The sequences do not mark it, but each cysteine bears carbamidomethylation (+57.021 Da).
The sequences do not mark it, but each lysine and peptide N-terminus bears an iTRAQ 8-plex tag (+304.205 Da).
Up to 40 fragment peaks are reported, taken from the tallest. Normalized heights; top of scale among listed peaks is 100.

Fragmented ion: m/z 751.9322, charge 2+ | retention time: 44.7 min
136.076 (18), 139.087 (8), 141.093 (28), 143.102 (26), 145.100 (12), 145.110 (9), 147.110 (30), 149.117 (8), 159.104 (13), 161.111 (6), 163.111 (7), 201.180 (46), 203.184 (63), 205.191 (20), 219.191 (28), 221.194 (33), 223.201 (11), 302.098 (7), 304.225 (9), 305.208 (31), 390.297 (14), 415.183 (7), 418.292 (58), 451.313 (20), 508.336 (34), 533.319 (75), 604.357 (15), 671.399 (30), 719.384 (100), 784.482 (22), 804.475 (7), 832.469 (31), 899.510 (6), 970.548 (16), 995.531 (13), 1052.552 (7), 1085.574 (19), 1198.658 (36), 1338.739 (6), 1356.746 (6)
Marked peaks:
* 451.313 = y1
* 508.336 = y2
* 671.399 = y3
* 784.482 = y4
* 899.510 = y5
* 970.548 = y6
* 1085.574 = y7
* 418.292 = b1
* 533.319 = b2
* 604.357 = b3
* 719.384 = b4
* 832.469 = b5
* 995.531 = b6
* 1052.552 = b7
* 390.297 = a1
* 804.475 = a5
* 302.098 = int DAD
* 415.183 = int DADI
* 136.076 = immonium Y
Top hit: IDADIYGK - 99%
Mods: only the fixed ones
Chemical formula: C54[13C]14H111N15[15N]2O20
Mass error: -6.9 ppm
Matched intensity: 53%
Cleavages seen: 7 of 7
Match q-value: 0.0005
Stretches of unproven order: none

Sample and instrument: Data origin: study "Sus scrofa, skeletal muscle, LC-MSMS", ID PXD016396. Organism: Sus scrofa domesticus. Sample conditions: run type: fraction series; strain: Duroc x Landrace x Large White crossbred; material: longissimus dorsi skeletal muscle; multiplexed diets: control (1.31% lysine), lysine deficiency (0.83% lysine), lysine rescue, pooled reference; fraction: 10. The sample was digested using trypsin. The mass spectrometer used was Orbitrap Fusion, with HCD as the fragmentation method.